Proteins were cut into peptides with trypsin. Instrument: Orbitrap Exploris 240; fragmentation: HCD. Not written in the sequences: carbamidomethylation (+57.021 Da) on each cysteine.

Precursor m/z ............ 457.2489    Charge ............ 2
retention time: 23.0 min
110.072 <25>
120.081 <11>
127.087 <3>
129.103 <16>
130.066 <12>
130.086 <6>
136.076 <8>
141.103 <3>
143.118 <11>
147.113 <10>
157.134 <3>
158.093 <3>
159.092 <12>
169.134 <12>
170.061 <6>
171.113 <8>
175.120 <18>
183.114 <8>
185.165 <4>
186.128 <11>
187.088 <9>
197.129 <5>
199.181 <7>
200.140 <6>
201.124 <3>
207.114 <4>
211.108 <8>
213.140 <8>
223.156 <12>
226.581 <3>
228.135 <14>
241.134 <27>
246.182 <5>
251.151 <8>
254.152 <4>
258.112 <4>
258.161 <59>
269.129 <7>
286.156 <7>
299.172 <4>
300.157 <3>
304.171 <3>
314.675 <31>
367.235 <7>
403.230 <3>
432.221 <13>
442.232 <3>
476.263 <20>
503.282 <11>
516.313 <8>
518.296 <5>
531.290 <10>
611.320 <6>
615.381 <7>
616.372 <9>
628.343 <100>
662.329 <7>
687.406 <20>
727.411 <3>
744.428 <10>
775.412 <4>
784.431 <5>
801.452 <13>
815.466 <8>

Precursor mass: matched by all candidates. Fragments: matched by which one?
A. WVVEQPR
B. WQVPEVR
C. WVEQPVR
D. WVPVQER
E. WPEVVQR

Candidate D: WVPVQER. Tally of matched b and y ions: 5 for A, 3 for B, 5 for C, 7 for D and 3 for E.

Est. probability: 0.99
Assigned peaks:
- 628.34: y5
- 258.16: a2
- 314.68: y5^2
- 175.12: y1
- 432.22: y3
- 159.09: imm(W)
- 531.29: y4
- 286.16: b2
- 611.32: y5-NH3
- 727.41: y6
- 158.09: y1-NH3